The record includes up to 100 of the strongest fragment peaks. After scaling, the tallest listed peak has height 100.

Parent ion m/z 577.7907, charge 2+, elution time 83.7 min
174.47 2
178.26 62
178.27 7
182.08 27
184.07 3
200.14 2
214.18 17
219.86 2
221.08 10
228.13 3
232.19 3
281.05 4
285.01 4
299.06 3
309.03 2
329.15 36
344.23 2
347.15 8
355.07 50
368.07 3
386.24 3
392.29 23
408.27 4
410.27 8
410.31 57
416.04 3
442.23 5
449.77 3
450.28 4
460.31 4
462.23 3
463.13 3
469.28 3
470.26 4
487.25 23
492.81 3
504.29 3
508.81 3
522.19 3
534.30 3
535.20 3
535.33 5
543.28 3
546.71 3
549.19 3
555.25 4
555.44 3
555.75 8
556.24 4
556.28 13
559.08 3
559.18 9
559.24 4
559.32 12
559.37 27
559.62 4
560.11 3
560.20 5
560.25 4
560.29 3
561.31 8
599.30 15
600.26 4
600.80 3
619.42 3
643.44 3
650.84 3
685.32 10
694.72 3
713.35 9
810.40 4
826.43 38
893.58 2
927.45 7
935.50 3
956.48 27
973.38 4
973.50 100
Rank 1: NILEENLFY
How sure: near certain
Alternatives: -
PTMs: none | Elemental formula: C54H79N11O17 | Calculated monoisotopic mass: 1153.5655 Da | Error: +1.1 ppm | Explained intensity: 38% | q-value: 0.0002 | Precursor neutral mass: 1153.567 Da
Assignments:
- b8+, 973.50
- b7+, 826.43
- y2+, 329.15
- y1+, 182.08
- b8-NH3+, 956.48
- b5+, 599.30
- y4+, 556.28
- y5+, 685.32
- b6+, 713.35
- y7+, 927.45
- y3+, 442.23
- b4+, 470.26
- b2+, 228.13
- a2+, 200.14

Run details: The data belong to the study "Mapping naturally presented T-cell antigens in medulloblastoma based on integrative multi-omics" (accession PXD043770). The sample was sourced from Homo sapiens. Conditions of this sample: material: brain tumor tissue; clinical group: medulloblastoma; extract: HLA class I immunoprecipitation (W6/32). The experiment did not involve protease digestion of the sample. Which instrument and fragmentation? Orbitrap Fusion Lumos and CID.